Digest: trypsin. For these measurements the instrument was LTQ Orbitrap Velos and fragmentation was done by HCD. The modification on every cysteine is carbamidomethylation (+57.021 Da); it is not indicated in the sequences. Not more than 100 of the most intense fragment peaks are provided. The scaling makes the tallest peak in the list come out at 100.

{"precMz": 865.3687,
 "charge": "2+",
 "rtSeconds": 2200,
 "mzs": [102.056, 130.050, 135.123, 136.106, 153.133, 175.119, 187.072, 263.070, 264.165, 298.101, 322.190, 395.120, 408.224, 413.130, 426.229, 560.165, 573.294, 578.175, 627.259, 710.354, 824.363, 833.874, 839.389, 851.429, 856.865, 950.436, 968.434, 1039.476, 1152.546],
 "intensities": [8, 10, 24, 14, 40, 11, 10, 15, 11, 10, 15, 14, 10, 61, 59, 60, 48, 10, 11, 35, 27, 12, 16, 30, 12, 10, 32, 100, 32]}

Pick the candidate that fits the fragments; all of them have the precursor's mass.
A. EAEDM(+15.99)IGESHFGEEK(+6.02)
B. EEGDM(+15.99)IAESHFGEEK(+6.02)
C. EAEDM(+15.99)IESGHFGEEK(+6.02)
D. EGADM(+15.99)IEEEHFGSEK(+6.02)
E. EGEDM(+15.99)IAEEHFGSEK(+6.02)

EGEDM(+15.99)IAEEHFGSEK(+6.02), choice E. For the b and y ions, the match counts are 3 for A, 6 for B, 1 for C, 7 for D and 10 for E.

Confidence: firm
Explained peaks:
  102.056 a1
  135.123 y1-H2O
  136.106 y1-NH3
  153.133 y1
  187.072 b2
  263.070 int(DM(+15.99))
  264.165 y2-H2O
  298.101 b3-H2O
  408.224 y4-H2O
  413.130 b4-H2O
  426.229 y4
  560.165 b5-H2O
  573.294 y5
  578.175 b5
  627.259 b6-CH4SO
  710.354 y6
  839.389 y7
  856.865 p-NH3++
  950.436 y8-H2O
  968.434 y8
  1039.476 y9
  1152.546 y10